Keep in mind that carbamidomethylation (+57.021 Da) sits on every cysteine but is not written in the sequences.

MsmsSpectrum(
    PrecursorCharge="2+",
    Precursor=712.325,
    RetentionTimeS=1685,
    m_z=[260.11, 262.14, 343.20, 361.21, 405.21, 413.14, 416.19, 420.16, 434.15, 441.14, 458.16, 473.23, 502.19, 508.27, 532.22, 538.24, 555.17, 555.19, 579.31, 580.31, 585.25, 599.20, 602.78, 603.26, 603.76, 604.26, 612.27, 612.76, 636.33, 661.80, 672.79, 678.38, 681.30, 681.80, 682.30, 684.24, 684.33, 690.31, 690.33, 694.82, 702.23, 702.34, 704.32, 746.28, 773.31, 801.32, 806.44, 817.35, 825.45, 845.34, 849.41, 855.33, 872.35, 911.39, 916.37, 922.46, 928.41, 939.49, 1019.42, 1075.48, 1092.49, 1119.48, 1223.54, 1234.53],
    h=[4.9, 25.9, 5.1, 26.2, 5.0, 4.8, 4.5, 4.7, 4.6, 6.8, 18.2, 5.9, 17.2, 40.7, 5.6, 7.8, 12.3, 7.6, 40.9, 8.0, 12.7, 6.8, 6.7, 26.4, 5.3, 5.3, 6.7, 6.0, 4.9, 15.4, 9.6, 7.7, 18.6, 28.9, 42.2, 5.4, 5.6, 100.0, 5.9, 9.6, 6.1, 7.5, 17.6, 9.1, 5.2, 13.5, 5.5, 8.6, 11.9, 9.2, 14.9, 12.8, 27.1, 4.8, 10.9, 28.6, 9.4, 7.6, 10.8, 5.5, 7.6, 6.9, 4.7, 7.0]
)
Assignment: TVMENFVAFVDK plus an aluminium ion in place of three protons (+23.958 Da), site not determined
Estimated confidence: good, 90%
Runners-up: none
Protein match: Albumin (ALB, P02769)
Protein's organism: Bos taurus
Measured neutral mass: 1422.635 Da
Marked peaks: 262.14 = y2, 343.20 = y3-18, 361.21 = y3, 508.27 = y4, 538.24 = y9-17^2+, 579.31 = y5, 599.20 = b5, 603.26 = y10-18^2+, 603.76 = y10-17^2+, 604.26 = y10-17^2+ isotope, 612.27 = y10^2+, 661.80 = y11^2+, 678.38 = y6, 746.28 = b6, 817.35 = a7, 825.45 = y7, 845.34 = b7, 916.37 = b8, 922.46 = y8-17, 939.49 = y8, 1075.48 = y9-17, 1092.49 = y9, 1223.54 = y10

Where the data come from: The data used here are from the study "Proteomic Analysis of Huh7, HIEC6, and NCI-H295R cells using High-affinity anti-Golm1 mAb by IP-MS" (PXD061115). The sample was sourced from Homo sapiens. Recorded for this sample: strain: NCI-H295R; treatment: control IgG pull-down; extract: immunoprecipitation. The digesting enzyme was trypsin. Note that the instrument was Bruker Daltonics timsTOF series.